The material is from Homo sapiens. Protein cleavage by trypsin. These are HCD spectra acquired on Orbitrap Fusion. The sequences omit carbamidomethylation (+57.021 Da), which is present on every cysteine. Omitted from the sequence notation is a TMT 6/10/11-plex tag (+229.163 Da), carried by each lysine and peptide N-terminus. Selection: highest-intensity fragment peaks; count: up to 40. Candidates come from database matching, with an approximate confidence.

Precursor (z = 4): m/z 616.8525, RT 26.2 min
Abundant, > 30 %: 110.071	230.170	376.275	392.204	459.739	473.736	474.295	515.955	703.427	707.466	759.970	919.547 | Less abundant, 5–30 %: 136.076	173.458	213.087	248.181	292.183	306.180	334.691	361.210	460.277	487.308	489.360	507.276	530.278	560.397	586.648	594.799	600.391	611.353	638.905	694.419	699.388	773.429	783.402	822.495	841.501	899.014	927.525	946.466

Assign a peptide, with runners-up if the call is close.
MIHGDYIEKPDFALK
Confidence: firm
Other candidates: -

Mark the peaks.
y1 +K: 376.28
y2 +L: 489.36
y3 +A: 560.40
y4 +F: 707.47
y5 +D: 822.50
y6 +P: 919.55
y6++: 460.28
y7++ +K: 638.91
y8++ +E: 703.43
y9++ +I: 759.97
y10++ +Y: 841.50
y11++ +D: 899.01
y12++ +G: 927.53
b1 +M: 361.21
b2 +I: 474.30
b3 +H: 611.35
b3++: 306.18
b4++ +G: 334.69
b5 +D: 783.40
b5++: 392.20
b6 +Y: 946.47
b6++: 473.74
b7++ +I: 530.28
b8++ +E: 594.80
b9++ +K: 773.43
b9+++: 515.96
b11+++ +PD: 586.65
y8-H2O++: 694.42
internal-PD: 213.09
internal-EK: 487.31
internal-IEK: 600.39
internal-EKPD: 699.39
immonium H: 110.07
immonium Y: 136.08
intact tag: 230.17

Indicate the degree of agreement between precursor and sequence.
Using the theoretical m/z of 616.8524, one obtains an error of +0.2 ppm.